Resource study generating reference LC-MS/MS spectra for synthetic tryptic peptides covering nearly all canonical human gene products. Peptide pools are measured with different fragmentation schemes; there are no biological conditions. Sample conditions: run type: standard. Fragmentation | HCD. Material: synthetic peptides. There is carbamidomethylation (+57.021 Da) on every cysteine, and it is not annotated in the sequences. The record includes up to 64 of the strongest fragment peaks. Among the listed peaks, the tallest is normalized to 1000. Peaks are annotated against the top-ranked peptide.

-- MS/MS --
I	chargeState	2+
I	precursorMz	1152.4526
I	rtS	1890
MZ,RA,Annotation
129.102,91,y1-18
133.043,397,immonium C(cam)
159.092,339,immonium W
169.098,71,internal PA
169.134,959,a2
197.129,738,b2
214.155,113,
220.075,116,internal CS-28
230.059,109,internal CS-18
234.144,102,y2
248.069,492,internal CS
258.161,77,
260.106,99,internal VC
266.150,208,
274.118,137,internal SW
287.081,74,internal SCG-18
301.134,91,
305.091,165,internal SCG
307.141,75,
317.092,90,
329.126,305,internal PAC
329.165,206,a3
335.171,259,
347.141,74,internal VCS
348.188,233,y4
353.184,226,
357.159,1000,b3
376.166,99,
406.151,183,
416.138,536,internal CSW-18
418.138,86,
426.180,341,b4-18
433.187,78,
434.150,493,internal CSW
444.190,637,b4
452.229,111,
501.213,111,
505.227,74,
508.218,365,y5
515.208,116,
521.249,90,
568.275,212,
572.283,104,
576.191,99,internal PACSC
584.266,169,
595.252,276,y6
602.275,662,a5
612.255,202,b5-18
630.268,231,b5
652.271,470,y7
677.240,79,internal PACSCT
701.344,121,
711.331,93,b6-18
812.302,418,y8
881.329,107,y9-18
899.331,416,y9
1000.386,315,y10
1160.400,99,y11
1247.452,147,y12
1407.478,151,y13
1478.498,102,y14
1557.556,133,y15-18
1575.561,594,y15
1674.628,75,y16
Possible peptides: {"PVCSWVPACSCTSCGSCGGSK": "near certain"}
Calculated mass: 2302.8898 Da
Cleavages seen: 17 of 20
Neutral mass: 2302.891 Da